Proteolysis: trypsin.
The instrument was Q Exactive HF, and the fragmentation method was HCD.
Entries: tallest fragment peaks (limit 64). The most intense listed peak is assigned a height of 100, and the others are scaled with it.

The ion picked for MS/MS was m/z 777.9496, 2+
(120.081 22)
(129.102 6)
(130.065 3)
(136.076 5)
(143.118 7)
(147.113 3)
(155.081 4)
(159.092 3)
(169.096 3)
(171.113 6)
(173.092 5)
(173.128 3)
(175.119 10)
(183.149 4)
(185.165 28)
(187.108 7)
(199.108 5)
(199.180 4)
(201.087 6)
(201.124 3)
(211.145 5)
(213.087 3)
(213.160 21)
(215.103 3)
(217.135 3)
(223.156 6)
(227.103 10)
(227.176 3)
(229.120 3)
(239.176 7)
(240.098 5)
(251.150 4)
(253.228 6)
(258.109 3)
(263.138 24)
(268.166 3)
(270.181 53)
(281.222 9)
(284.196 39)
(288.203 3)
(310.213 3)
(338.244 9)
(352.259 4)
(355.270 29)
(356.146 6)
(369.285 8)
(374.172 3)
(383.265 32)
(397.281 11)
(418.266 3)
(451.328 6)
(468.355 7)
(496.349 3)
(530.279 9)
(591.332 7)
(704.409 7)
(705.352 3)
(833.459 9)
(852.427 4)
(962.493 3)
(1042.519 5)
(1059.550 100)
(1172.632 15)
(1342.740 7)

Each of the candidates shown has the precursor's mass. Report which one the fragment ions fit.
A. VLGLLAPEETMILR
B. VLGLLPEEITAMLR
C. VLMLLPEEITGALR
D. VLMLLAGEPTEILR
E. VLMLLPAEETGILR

Answer: B

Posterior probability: 0.99
Ion assignments: y1 175.119, y2 288.203, y5 591.332, y6 704.409, y7 833.459, y8 962.493, y9 1059.550, y9(2+) 530.279, y10 1172.632, y12 1342.740, b2 213.160, b3 270.181, b4 383.265, b5 496.349, y9-NH3 1042.519, a2 185.165, a4 355.270, a5 468.355, int(LG-CO) 143.118, int(TA-H2O) 155.081, int(LG) 171.113, int(TA) 173.092, int(LP-CO) 183.149, int(PE-CO) 199.108, int(LL-CO) 199.180, int(LP) 211.145, int(PE) 227.103, int(LL) 227.176, int(LGL) 284.196, int(PEE) 356.146, int(LGLL) 397.281